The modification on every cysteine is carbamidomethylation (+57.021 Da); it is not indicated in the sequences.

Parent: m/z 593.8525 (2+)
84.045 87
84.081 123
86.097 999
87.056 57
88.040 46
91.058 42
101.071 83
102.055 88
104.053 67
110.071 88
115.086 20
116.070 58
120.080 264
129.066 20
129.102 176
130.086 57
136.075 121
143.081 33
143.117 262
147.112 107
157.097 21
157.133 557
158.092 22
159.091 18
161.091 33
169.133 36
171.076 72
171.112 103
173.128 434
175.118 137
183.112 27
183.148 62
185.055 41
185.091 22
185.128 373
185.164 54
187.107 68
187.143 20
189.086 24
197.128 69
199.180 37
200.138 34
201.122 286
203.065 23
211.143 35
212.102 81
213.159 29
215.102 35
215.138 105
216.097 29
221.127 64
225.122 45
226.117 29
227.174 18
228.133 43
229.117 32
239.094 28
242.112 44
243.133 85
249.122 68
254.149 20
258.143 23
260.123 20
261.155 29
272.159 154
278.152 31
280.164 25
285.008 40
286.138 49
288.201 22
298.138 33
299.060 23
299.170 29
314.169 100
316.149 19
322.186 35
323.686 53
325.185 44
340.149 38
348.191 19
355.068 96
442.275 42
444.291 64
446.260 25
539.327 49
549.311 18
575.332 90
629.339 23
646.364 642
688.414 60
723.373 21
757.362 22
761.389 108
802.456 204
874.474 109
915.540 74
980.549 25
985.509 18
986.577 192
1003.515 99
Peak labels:
175.118: y1+ +R
288.201: y2+ +I
444.291: y4+ +GV
575.332: y5+ +M
688.414: y6+ +L
802.456: y7+ +N
915.540: y8+ +I
986.577: y9+ +A
201.122: b2+ +TV
272.159: b3+ +A
158.092: y1-NH3+
183.112: b2-H2O+
254.149: b3-H2O+
173.128: a2+
299.170: internal AIN
86.097: imm. L/I
87.056: imm. N
104.053: imm. M
Putative IDs:
- TVAINLMGVIR, probability 99%
Mods: none
Chemical formula: C52H95N15O14S
Theoretical neutral mass: 1185.6904 Da
Precursor mass error: +0.1 ppm
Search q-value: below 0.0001
Protein match: 15-hydroxyprostaglandin dehydrogenase [NAD(+)] (zgc:56585, A0A671YDM0)
Protein positions: 164-174
Observed mass: 1185.690 Da
Order not shown by the fragments: T1-V2, G8-V9
Probable co-eluting peptide: ALELDPNLFR/2 at m/z 594.33, with b2+ 185.128, b3+ 314.169, y2+ 322.186, y4+ 549.311, y5+ 646.364, y6+ 761.389, y7+ 874.474, y8+ 1003.515

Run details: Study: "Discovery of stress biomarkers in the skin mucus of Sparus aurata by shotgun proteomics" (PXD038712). The sample derives from Sparus aurata. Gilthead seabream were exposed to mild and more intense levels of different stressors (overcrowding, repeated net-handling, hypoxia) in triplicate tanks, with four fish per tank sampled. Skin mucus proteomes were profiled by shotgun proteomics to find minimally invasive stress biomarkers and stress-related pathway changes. Conditions of this sample: material: skin mucus; treatment: hypoxia. Protein digestion was performed with trypsin. The mass spectrometer used for acquisition was Q Exactive.